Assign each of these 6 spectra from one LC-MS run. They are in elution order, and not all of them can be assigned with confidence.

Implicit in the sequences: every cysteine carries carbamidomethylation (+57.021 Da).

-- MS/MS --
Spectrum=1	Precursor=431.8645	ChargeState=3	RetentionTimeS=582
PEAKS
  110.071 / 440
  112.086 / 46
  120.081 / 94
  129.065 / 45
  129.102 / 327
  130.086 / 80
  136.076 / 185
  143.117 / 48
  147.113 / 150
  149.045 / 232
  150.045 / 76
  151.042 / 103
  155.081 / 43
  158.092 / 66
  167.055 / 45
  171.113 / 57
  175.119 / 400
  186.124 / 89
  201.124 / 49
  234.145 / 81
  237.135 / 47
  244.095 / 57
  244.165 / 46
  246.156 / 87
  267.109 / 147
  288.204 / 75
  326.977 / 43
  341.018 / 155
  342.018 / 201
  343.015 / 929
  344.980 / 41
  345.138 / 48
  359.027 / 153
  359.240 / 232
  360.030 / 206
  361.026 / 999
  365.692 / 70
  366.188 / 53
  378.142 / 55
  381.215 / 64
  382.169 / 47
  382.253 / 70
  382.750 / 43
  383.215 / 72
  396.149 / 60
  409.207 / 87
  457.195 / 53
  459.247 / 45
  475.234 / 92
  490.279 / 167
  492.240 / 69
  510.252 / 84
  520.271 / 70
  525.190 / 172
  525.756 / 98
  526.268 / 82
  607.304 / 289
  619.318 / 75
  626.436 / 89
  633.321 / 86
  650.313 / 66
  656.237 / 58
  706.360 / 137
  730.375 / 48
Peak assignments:
- 110.071: imm. H
- 120.081: imm. F
- 129.102: y(1)-H2O
- 130.086: y(1)-NH3
- 147.113: y(1)
- 234.145: y(2)
- 267.109: b(2)
- 378.142: b(3)-H2O
- 381.215: y(3)
- 396.149: b(3)
- 457.195: b(7)²⁺
- 492.240: y(4)-H2O
- 510.252: y(4)
- 525.190: b(4)
- 656.237: b(5)
What it could be: {"HEEEMKEFSK": "almost certain"}
Elemental formula: C55H84N14O20S
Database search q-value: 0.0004
Order not fixed by the main ion series: H1-E2

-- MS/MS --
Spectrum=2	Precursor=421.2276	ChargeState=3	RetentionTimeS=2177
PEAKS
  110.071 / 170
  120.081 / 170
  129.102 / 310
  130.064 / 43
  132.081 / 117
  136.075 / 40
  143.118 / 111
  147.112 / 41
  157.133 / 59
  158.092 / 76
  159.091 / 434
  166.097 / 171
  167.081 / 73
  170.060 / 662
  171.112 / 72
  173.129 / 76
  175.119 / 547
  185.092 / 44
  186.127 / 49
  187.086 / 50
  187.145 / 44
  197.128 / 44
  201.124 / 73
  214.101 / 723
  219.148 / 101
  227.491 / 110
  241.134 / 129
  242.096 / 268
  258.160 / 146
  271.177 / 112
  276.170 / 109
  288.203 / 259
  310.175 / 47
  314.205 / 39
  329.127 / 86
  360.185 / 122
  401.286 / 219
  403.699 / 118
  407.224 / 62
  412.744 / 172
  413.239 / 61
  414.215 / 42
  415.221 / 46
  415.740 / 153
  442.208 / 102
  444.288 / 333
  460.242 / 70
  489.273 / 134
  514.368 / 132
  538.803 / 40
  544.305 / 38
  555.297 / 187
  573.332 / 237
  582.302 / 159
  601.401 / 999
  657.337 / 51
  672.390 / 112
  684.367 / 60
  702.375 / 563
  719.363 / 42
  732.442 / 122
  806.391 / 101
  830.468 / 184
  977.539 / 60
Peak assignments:
- 110.071: imm. H
- 120.081: imm. F
- 136.075: imm. Y
- 360.185: y(5)²⁺
- 403.699: y(6)²⁺
- 415.221: prec-H2O³⁺
- 460.242: y(7)²⁺
- 582.302: y(4)
- 719.363: y(5)
- 806.391: y(6)
What it could be: {"QTLLSHYRPF": "more likely than not"}

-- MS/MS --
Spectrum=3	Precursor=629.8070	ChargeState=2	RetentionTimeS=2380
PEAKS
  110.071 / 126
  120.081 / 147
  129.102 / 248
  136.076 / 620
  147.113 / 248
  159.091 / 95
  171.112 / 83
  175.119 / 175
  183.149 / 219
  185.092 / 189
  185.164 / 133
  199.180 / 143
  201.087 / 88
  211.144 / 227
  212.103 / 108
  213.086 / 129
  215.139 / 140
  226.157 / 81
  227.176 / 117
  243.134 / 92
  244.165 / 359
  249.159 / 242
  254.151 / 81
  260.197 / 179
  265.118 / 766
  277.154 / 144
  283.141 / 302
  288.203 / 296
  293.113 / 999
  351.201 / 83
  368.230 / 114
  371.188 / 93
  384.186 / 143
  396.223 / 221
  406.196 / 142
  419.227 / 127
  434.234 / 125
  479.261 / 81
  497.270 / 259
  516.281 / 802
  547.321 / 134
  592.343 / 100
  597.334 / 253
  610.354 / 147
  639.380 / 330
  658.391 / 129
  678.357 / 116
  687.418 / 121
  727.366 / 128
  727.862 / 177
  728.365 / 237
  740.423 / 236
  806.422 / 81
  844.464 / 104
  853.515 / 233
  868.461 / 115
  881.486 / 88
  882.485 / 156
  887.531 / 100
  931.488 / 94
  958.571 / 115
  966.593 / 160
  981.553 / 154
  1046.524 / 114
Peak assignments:
- 129.102: y(1)-H2O
- 147.113: y(1)
- 159.091: imm. W
- 185.092: a(2)
- 213.086: b(2)
- 658.391: y(6)
- 844.464: y(7)
- 931.488: y(8)
- 1046.524: y(9)
What it could be: {"DPN[Deamidated]SWGLNLNK": "more likely than not"}

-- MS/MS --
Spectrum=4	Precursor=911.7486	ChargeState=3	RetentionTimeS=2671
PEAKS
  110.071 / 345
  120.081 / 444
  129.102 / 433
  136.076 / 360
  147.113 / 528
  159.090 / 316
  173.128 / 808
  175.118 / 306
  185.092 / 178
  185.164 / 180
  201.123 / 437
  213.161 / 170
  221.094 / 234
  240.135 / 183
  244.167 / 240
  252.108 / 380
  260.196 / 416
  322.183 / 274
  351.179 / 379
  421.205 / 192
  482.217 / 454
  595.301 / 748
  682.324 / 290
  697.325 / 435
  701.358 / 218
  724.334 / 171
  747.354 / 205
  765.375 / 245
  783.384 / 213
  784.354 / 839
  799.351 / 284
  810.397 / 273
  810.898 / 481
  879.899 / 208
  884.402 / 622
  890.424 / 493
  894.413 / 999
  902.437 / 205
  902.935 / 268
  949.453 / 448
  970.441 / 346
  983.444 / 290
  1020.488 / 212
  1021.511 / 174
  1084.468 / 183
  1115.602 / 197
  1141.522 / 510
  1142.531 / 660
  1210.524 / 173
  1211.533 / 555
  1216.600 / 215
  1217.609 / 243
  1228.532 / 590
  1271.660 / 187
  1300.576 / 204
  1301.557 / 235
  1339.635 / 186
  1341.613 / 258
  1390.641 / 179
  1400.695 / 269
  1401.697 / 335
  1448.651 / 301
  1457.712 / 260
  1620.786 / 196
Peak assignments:
- 136.076: imm. Y
- 159.090: imm. W
- 175.118: y(1)
- 185.164: a(2)
- 213.161: b(2)
- 697.325: y(7)
- 784.354: y(8)
- 970.441: y(9)
- 1084.468: y(10)
- 1141.522: y(11)
- 1142.531: y(11) M+1
- 1210.524: y(12)-H2O
- 1211.533: y(12)-H2O M+1
- 1228.532: y(12)
- 1341.613: y(13)
- 1390.641: b(14)
What it could be: {"VLSAM[Oxidation]IN[Deamidated]GNDDSGVISGNWSGSYTGGR as its M+2 isotope": "more likely than not", "VLSAM[Oxidation]INGN[Deamidated]DDSGVISGNWSGSYTGGR as its M+2 isotope": "less likely"}

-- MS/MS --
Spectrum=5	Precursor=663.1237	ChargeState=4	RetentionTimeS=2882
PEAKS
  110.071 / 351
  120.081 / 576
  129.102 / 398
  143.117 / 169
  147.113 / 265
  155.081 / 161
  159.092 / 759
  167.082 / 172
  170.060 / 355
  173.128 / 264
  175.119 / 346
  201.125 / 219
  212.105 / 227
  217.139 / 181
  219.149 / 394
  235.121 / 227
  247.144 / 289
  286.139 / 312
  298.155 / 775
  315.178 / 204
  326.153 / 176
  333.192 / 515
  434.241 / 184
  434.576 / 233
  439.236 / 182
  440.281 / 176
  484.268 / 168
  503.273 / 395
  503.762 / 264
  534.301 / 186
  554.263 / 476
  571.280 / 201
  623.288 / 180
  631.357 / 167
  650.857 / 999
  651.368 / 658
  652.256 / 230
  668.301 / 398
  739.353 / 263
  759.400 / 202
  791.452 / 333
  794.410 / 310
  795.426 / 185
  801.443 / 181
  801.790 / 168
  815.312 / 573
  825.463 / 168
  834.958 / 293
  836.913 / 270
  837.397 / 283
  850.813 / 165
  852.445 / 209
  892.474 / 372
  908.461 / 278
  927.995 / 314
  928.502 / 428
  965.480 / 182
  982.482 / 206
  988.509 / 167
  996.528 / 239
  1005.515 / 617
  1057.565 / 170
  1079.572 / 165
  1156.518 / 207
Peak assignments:
- 110.071: imm. H
- 120.081: imm. F
- 175.119: y(1)
- 219.149: a(2)
- 247.144: b(2)
- 434.241: y(11)³⁺
- 434.576: y(11)³⁺ M+1
- 484.268: y(8)²⁺
- 534.301: b(10)²⁺
- 650.857: y(11)²⁺
- 791.452: y(14)²⁺
- 801.443: y(22)³⁺
- 825.463: b(23)³⁺
- 834.958: y(15)²⁺
- 892.474: y(16)²⁺
- 927.995: y(17)²⁺
- 928.502: y(17)²⁺ M+1
- 996.528: y(18)²⁺
What it could be: {"VFLALLHADSPAIPHVPARPELER as its M+1 isotope": "highly likely"}
Elemental formula: C122H194N34O32
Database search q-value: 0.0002
Order not fixed by the main ion series: V1-F2, L3-L6, P11-I13, P14-V16, P17-E23

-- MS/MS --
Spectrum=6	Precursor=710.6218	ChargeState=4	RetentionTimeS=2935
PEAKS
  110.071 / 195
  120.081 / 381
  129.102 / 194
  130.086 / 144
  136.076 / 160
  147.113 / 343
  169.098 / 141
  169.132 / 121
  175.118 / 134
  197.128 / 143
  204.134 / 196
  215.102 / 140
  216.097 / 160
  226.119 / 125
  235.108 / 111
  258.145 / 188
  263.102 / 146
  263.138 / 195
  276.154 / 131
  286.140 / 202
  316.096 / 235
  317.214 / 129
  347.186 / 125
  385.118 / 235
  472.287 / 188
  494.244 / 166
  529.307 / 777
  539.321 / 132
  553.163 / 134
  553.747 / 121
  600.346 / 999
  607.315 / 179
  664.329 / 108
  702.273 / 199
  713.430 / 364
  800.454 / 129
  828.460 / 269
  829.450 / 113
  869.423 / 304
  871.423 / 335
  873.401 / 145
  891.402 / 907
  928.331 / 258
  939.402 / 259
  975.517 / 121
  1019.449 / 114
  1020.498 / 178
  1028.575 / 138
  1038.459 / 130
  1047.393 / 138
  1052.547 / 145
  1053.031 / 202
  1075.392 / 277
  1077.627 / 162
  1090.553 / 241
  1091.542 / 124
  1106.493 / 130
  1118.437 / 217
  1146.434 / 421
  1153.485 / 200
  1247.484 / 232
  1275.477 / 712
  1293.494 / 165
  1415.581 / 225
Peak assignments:
- 110.071: imm. H
- 120.081: imm. F
- 129.102: y(1)-H2O
- 130.086: y(1)-NH3
- 136.076: imm. Y
- 147.113: y(1)
- 169.132: a(2)
- 197.128: b(2)
- 204.134: y(2)
- 317.214: y(3)
- 539.321: y(10)²⁺
- 1020.498: b(20)-H2O²⁺
- 1052.547: y(20)²⁺
- 1077.627: y(10)
What it could be: {"VPAGFYVGSYVHGAMHSPSLHNLVLGK as its M+2 isotope": "about even"}

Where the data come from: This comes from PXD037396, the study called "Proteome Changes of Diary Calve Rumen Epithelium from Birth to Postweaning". organism=Bos taurus. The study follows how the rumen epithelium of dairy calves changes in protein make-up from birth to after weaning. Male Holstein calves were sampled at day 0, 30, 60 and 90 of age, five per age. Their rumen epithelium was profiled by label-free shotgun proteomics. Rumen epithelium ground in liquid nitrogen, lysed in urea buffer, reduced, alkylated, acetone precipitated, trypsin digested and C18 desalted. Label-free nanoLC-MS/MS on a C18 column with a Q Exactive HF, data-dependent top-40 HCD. Conditions of this sample: strain: Holstein; material: rumen epithelium. For digestion, trypsin was used. MS/MS on Q Exactive HF, fragmentation by HCD.